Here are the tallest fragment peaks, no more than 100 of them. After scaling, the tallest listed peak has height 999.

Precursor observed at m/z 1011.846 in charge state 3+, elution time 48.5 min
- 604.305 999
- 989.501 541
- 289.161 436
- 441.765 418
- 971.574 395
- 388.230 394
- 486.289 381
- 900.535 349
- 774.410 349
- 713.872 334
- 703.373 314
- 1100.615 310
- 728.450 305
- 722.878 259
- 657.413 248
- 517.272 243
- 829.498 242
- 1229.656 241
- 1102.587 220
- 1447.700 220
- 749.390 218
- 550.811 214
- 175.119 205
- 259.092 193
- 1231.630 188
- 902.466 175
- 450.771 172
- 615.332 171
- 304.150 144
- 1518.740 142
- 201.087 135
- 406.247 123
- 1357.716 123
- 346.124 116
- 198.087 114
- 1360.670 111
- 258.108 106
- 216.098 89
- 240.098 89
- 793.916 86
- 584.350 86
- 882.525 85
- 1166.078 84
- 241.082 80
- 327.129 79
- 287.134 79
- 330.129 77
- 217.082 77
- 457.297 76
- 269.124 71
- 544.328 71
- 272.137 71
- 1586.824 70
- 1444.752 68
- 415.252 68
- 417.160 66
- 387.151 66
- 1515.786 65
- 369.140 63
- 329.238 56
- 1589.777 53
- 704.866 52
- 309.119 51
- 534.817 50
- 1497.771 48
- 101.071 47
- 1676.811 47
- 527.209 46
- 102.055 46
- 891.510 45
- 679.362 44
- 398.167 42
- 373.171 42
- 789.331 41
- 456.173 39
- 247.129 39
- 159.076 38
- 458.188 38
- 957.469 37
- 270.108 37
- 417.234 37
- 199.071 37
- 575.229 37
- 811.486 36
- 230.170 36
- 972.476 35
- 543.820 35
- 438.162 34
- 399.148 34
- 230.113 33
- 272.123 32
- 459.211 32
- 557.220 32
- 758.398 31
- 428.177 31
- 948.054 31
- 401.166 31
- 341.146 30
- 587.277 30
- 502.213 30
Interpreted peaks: {"175.119": "y1", "289.161": "y2", "388.230": "y3", "517.272": "y4", "604.305": "y5", "703.373": "y6", "774.410": "y7", "902.466": "y8", "989.501": "y9", "1102.587": "y10", "1231.630": "y11", "1360.670": "y12", "1447.700": "y13", "1518.740": "y14", "1589.777": "y15", "1676.811": "y16", "329.238": "b1", "457.297": "b2", "544.328": "b3", "657.413": "b4", "728.450": "b5", "829.498": "b6", "900.535": "b7", "971.574": "b8", "1100.615": "b9", "1229.656": "b10", "1357.716": "b11", "1444.752": "b12", "1515.786": "b13", "1586.824": "b14", "272.137": "y2-NH3", "587.277": "y5-NH3", "972.476": "y9-NH3", "811.486": "b6-H2O", "882.525": "b7-H2O", "1497.771": "b13-H2O", "159.076": "internal SA", "198.087": "internal QS-H2O", "199.071": "internal SE-H2O", "201.087": "internal AE", "216.098": "internal QS", "217.082": "internal SE", "230.113": "internal SAA", "240.098": "internal EQ-H2O", "241.082": "internal EE-H2O", "258.108": "internal EQ", "259.092": "internal EE", "269.124": "internal QSA-H2O", "272.123": "internal AAE", "287.134": "internal QSA", "330.129": "internal AEE", "346.124": "internal SEE", "369.140": "internal EEQ-H2O", "373.171": "internal TAAE", "387.151": "internal EEQ", "401.166": "internal AAEE", "417.160": "internal ASEE", "458.188": "internal AEEQ", "459.211": "internal SEEI", "101.071": "imm(Q)", "102.055": "imm(E)", "230.170": "intact tag"}
Candidate: [+229.1629]-VQSIATAAEEQSAASEEISQAVSEVNR
Match confidence: near certain
Modifications: a TMT 6/10/11-plex tag on the N-terminus; Formula: C122[13C]4H210N35[15N]O50; Monoisotopic mass: 3032.5101 Da; Cleavages seen: 26 of 26; Stretches of unproven order: none

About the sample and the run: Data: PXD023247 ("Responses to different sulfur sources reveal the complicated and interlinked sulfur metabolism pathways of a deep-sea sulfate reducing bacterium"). organism=Oceanidesulfovibrio marinus. Sample details: run type: fraction series; strain: CS1; material: cells. The proteins underwent trypsin digestion. Peptides were fragmented with HCD and the spectra were recorded on Q Exactive Plus.